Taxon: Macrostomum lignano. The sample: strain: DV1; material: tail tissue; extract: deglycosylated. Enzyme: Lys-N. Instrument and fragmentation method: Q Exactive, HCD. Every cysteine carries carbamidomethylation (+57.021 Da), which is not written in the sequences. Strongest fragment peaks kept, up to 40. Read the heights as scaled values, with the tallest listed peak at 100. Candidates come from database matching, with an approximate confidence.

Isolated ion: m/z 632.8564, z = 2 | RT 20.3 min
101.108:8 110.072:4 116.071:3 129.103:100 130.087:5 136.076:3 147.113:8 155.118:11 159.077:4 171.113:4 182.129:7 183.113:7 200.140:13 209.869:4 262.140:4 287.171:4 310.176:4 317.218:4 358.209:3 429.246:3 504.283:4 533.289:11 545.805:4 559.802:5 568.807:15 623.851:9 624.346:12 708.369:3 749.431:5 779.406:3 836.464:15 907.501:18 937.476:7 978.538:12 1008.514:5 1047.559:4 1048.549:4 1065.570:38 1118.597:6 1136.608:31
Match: KASAASFREGLK
Match probability: 0.99
PTMs: none | Elemental formula: C55H93N17O17 | Mass error: +3.7 ppm | Matched intensity: 86% | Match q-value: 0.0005 | Observed mass: 1263.698 Da | Specificity: one end was not made by the enzyme | Residues the ladder does not order: F7-E9, G10-L11
Peak labels: 101.11: a1; 129.10: y1-H2O; 130.09: y1-NH3; 147.11: y1; 159.08: int. AS; 171.11: int. GL; 182.13: b2-H2O; 183.11: b2-NH3; 200.14: b2; 287.17: b3; 317.22: y3; 358.21: b4; 429.25: b5; 533.29: y10^2; 559.80: b11^2; 568.81: y11^2; 623.85: precursor-H2O^2; 624.35: precursor-NH3^2; 749.43: y6; 836.46: y7; 907.50: y8; 978.54: y9; 1047.56: y10-H2O; 1048.55: y10-NH3; 1065.57: y10; 1118.60: b11; 1136.61: y11